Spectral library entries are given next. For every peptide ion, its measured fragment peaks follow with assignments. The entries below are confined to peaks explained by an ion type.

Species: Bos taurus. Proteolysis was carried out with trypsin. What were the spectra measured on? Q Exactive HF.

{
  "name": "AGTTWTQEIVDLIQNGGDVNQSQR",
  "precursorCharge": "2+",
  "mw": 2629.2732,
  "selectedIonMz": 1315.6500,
  "peak_list": [[313.149, 153, "b4-18"], [390.208, 215, "y3"], [499.227, 131, "b5-18"], [600.271, 150, "b6-18"], [632.315, 360, "y5"], [728.336, 82, "b7-18"], [731.375, 464, "y6"], [857.381, 179, "b8-18"], [875.383, 217, "b8"], [903.440, 105, "y8"], [960.458, 379, "y9"], [988.467, 180, "b9"], [1074.488, 516, "y10"], [1087.549, 180, "b10"], [1184.538, 156, "b11-18"], [1185.536, 345, "b11-17"], [1202.552, 1000, "b11"], [1297.630, 114, "b12-18"], [1428.716, 414, "b13"], [1526.722, 130, "y14-17"], [1543.748, 633, "y14"], [1642.797, 536, "y15"], [1755.880, 261, "y16"], [2114.059, 116, "y19"], [2115.046, 244, "y19 M+1"]]
}
Posterior probability: 99%

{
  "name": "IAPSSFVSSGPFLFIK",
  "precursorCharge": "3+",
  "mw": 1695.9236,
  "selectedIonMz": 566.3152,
  "peak_list": [[120.081, 1000, "immonium F"], [129.102, 475, "y1-18"], [130.087, 267, "y1-17"], [147.113, 345, "y1"], [155.082, 186, "int. GP"], [157.134, 274, "a2"], [169.099, 96, "int. AP"], [185.129, 320, "b2"], [187.108, 103, "int. VS"], [254.114, 142, "int. PSS-18"], [260.199, 97, "y2"], [261.159, 135, "int. FL"], [272.123, 109, "int. PSS"], [382.737, 138, "y6^2"], [407.265, 186, "y3"], [419.190, 217, "int. PSSF"], [585.297, 134, "b6-18"], [603.319, 126, "b6"], [764.462, 210, "y6"], [821.497, 146, "y7"], [908.521, 152, "y8"], [995.555, 329, "y9"]]
}
Posterior probability: 99%

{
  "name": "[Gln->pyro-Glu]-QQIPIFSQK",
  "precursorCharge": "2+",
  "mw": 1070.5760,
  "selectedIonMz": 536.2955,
  "peak_list": [[84.045, 59, "a1"], [84.081, 96, "immonium K-17"], [86.097, 1000, "immonium L/I"], [101.071, 54, "immonium Q"], [120.081, 158, "immonium F"], [129.102, 107, "y1-18"], [130.087, 27, "y1-17"], [147.113, 70, "y1"], [183.149, 239, "int. IP-28"], [211.143, 108, "int. IP"], [212.103, 68, "a2"], [216.098, 35, "int. SQ"], [240.098, 333, "b2"], [261.159, 20, "int. IF"], [275.171, 37, "y2"], [325.186, 90, "a3"], [353.183, 66, "b3"], [358.213, 36, "int. PIF"], [360.208, 291, "y6^2"], [362.203, 129, "y3"], [509.272, 234, "y4"], [622.357, 69, "y5"], [719.408, 504, "y6"]]
}
Posterior probability: 99%